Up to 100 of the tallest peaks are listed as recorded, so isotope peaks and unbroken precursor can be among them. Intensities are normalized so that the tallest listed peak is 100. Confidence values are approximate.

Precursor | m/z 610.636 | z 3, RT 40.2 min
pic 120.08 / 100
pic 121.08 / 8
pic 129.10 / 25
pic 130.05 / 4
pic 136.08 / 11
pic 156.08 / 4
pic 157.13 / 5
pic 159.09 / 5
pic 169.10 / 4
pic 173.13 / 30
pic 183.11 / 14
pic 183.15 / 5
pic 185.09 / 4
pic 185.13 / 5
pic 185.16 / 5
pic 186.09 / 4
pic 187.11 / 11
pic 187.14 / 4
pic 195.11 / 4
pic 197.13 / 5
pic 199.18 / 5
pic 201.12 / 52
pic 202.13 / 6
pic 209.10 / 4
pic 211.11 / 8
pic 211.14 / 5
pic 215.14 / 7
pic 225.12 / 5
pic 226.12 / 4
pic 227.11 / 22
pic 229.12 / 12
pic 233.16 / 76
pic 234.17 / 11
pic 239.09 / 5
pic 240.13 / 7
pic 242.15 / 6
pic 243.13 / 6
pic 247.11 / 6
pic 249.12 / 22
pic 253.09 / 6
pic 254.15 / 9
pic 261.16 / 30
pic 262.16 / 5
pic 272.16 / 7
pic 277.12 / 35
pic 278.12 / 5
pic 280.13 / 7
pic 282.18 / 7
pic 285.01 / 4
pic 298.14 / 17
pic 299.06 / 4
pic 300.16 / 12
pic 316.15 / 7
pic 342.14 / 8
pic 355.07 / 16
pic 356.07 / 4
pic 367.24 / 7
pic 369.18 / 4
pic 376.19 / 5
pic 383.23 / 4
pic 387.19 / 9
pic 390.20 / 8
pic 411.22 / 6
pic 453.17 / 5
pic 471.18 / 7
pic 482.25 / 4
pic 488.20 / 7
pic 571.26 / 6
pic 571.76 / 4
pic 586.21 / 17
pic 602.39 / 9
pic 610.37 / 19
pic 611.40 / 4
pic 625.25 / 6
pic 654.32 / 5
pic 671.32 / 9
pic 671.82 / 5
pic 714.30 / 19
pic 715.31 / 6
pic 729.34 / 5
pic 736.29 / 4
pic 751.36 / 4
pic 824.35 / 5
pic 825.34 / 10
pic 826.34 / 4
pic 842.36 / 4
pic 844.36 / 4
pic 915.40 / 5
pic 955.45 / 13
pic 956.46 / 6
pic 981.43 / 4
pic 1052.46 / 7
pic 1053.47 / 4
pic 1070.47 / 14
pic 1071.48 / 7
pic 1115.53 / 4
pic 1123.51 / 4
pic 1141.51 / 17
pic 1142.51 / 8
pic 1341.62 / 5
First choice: IFEVSLADLQKDEDHA, firm
Share of listed intensity explained: 73%
From protein: Small ribosomal subunit protein eS1 (RPS1, A0A177DKQ3)
Stretches of unproven order: I1-F2, S5-L6, H15-A16
Fragment ions: 120.08 F immonium | 121.08 F immonium M+1 | 157.13 internal-LA-CO | 169.10 internal-VS-H2O | 173.13 internal-SL-CO | 183.11 internal-SL-H2O | 185.13 internal-LA | 187.11 internal-VS | 201.12 internal-SL | 202.13 internal-SL M+1 | 209.10 y2-H2O | 211.11 internal-EV-H2O | 227.11 y2 | 229.12 internal-EV | 233.16 a2 | 234.17 a2 M+1 | 242.15 internal-LQ | 249.12 internal-FE-CO | 253.09 internal-DH | 254.15 internal-SLA-H2O | 261.16 b2 | 262.16 b2 M+1 | 272.16 internal-SLA | 277.12 internal-FE | 278.12 internal-FE M+1 | 298.14 internal-EVS-H2O | 300.16 internal-LAD | 316.15 internal-EVS | 342.14 y3 | 376.19 internal-FEV | 387.19 internal-SLAD | 390.20 b3 | 453.17 y4-H2O | 471.18 y4 | 488.20 internal-KDED | 571.26 y10²⁺ | 571.76 y10²⁺ M+1 | 586.21 y5 | 671.32 y12²⁺ | 671.82 y12²⁺ M+1 | 714.30 y6 | 715.31 y6 M+1 | 824.35 y7-H2O | 825.34 y7-NH3 | 826.34 y7-NH3 M+1 | 842.36 y7 | 955.45 y8 | 956.46 y8 M+1 | 1052.46 y9-H2O | 1053.47 y9-H2O M+1 | 1070.47 y9 | 1071.48 y9 M+1 | 1123.51 y10-H2O | 1141.51 y10 | 1142.51 y10 M+1 | 1341.62 y12

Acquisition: The sample: organism: Alternaria alternata; material: resting conidia. Peptides were generated by digestion with trypsin. Spectra from Q Exactive.